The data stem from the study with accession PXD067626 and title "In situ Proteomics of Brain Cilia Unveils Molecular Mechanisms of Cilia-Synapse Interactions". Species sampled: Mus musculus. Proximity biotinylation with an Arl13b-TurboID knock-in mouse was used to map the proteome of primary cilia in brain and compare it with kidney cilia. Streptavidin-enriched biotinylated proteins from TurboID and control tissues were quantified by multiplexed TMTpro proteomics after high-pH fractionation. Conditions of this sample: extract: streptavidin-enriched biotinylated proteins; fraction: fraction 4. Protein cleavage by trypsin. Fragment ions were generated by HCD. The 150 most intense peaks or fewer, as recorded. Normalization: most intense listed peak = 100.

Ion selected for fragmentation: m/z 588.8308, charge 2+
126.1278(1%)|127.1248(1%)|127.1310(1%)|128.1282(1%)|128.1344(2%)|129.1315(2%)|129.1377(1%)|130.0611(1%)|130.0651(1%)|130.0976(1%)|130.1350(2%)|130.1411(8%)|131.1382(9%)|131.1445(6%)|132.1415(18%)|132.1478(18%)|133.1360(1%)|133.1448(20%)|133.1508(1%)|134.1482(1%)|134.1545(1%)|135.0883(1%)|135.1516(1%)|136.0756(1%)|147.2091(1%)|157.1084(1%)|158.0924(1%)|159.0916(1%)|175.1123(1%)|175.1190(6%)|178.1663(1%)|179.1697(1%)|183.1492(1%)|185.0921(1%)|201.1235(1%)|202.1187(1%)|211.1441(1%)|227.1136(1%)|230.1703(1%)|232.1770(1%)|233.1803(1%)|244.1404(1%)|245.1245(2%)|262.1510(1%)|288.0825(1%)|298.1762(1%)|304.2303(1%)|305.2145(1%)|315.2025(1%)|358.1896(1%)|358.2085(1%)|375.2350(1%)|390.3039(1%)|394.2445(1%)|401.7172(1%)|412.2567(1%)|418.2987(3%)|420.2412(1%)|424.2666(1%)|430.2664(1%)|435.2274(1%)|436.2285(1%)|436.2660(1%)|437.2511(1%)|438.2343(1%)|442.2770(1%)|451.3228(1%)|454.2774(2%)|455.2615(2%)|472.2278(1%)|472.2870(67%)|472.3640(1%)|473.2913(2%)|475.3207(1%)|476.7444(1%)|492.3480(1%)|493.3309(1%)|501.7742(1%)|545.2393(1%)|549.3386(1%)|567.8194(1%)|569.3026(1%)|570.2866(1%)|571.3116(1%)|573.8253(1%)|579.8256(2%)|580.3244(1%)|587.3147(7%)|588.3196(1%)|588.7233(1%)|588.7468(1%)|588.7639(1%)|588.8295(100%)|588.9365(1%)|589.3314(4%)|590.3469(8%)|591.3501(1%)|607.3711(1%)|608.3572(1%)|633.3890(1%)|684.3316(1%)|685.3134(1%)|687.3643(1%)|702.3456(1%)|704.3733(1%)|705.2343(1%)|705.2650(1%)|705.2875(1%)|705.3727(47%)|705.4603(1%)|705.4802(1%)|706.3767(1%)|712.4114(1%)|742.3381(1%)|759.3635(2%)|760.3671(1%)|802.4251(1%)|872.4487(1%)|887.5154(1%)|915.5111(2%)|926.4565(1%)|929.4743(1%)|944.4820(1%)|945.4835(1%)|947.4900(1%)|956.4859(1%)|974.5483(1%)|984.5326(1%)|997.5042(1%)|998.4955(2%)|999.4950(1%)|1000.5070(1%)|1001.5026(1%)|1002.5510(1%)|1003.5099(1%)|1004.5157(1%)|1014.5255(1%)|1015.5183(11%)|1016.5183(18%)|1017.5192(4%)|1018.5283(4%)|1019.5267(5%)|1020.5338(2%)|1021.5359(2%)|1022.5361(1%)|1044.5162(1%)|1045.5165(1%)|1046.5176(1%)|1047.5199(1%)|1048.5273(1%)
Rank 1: [TMTpro]-LGDDPLSR, 95%
Chemical formula: C44[13C]7H86N12[15N]2O17
Precursor mass error: -0.0 ppm
Protein: Eukaryotic translation initiation factor 3 subunit A (Eif3a, P23116)
Location: 878-885
Precursor neutral mass: 1175.647 Da
Residues whose order the peaks leave open: none
Identified fragments: 126.1278: tag reporter, 127.1248: tag reporter, 127.1310: tag reporter, 128.1282: tag reporter, 128.1344: tag reporter, 129.1315: tag reporter, 129.1377: tag reporter, 130.1350: tag reporter, 130.1411: tag reporter, 131.1382: tag reporter, 131.1445: tag reporter, 132.1415: tag reporter, 132.1478: tag reporter, 133.1448: tag reporter, 133.1508: tag reporter, 134.1482: tag reporter, 134.1545: tag reporter, 135.1516: tag reporter, 157.1084: y1-H2O, 158.0924: y1-NH3, 175.1190: y1, 183.1492: int PL-CO, 201.1235: int LS, 211.1441: int PL, 244.1404: y2-H2O, 245.1245: y2-NH3, 262.1510: y2, 288.0825: int GDD, 298.1762: int PLS, 305.2145: whole tag, 358.2085: y3-NH3, 375.2350: y3, 390.3039: a1, 418.2987: b1, 454.2774: y4-H2O, 455.2615: y4-NH3, 472.2870: y4, 473.2913: y4 13C, 475.3207: b2, 569.3026: y5-H2O, 570.2866: y5-NH3, 579.8256: parent-H2O 2+, 580.3244: parent-H2O 2+ 13C, 588.8295: parent 2+, 589.3314: parent 2+ 13C, 684.3316: y6-H2O, 685.3134: y6-NH3, 687.3643: b4-H2O, 702.3456: y6, 705.3727: b4, 706.3767: b4 13C, 742.3381: y7-NH3, 759.3635: y7, 760.3671: y7 13C, 802.4251: b5, 887.5154: a6, 915.5111: b6, 974.5483: a7, 984.5326: b7-H2O, 1002.5510: b7